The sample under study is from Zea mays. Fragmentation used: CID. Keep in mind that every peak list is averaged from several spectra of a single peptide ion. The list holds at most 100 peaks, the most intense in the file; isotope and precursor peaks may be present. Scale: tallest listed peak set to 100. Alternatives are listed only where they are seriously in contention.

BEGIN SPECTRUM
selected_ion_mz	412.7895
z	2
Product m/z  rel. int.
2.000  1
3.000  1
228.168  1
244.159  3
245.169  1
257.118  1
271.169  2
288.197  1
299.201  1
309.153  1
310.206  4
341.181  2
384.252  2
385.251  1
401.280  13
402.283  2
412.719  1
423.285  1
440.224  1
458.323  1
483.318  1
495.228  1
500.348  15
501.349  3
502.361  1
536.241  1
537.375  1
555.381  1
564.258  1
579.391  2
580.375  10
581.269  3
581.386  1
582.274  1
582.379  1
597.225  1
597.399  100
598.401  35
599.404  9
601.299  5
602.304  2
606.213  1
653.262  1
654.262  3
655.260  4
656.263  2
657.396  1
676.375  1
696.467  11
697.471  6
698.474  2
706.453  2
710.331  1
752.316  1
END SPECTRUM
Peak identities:
y2 +LR	288.197
y3 +L	401.280
y4 +V	500.348
y5 +P	597.399
y5^2	299.201
y6 +V	696.467
b2 +KV	228.168
y2-NH3	271.169
y3-NH3	384.252
y4-NH3	483.318
y5-NH3	580.375
internal-PVL	310.206
internal-PVLL	423.285
y3-NH3 M+1	385.251
y3 M+1	402.283
y4 M+1	501.349
y4 M+2	502.361
y5-NH3 M+1	581.386
y5 M+1	598.401
y5 M+2	599.404
y6 M+1	697.471
y6 M+2	698.474
Potential peptides:
* KVPVLLR | firm, 99%
Mods: none
Calculated mass: 823.5644 Da
Share of listed intensity explained: 84%
Cleavages seen: 5 of 6